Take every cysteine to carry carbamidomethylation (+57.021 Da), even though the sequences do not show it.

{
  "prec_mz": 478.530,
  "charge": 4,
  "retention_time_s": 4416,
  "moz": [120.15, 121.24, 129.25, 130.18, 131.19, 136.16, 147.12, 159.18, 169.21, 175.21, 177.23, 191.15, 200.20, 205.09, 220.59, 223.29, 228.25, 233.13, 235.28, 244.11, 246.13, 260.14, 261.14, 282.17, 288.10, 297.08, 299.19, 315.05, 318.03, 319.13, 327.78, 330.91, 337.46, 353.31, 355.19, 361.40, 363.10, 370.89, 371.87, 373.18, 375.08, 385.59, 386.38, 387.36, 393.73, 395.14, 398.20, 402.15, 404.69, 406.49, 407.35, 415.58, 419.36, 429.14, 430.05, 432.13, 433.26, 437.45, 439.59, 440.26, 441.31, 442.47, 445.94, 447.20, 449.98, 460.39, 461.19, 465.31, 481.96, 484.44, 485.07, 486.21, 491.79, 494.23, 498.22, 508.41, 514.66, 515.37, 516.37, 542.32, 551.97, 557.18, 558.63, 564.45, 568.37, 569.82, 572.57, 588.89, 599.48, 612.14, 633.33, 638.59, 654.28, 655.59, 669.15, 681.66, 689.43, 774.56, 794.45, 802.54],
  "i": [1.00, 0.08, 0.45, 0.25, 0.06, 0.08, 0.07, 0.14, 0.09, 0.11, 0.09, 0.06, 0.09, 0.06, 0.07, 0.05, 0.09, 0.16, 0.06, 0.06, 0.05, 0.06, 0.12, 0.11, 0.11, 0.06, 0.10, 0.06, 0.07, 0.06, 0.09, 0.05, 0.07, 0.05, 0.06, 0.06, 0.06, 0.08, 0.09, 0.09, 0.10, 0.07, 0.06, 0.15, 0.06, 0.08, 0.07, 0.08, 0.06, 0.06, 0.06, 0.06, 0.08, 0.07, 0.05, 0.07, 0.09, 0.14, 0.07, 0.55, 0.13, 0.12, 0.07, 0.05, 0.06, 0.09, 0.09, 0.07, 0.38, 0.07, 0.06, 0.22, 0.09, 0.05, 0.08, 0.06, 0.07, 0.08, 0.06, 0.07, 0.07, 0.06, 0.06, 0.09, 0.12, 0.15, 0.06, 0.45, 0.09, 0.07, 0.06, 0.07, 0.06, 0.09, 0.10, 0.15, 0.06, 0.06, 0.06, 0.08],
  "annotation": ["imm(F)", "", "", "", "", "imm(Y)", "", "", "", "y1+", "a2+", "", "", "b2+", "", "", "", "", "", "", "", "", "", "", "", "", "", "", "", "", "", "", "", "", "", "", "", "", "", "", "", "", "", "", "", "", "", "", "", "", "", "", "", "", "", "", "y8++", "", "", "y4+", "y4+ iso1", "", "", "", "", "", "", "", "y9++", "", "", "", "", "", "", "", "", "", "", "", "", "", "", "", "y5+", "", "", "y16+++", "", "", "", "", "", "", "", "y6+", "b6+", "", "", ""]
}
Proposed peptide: FGAYHIFLPALLKPAPR [secure, 99%]
PTMs: none
Calculated mass: 1910.0931 Da
Bonds covered: 9 of 16
Measured neutral mass: 1910.091 Da
Order not fixed by the main ion series: A3-I6, F7-L8, A10-L11, P14-P16

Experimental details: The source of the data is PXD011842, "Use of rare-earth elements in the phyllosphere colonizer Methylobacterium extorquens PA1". Sample: Methylorubrum extorquens PA1. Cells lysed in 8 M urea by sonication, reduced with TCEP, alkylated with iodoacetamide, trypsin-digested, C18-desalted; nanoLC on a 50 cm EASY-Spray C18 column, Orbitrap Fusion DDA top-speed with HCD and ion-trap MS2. The sample: strain: PA1; material: bacterial cells. Digested with trypsin. For these measurements the instrument was Orbitrap Fusion and fragmentation was done by HCD. Fragments were measured at unit resolution, so match them within 0.5 m/z.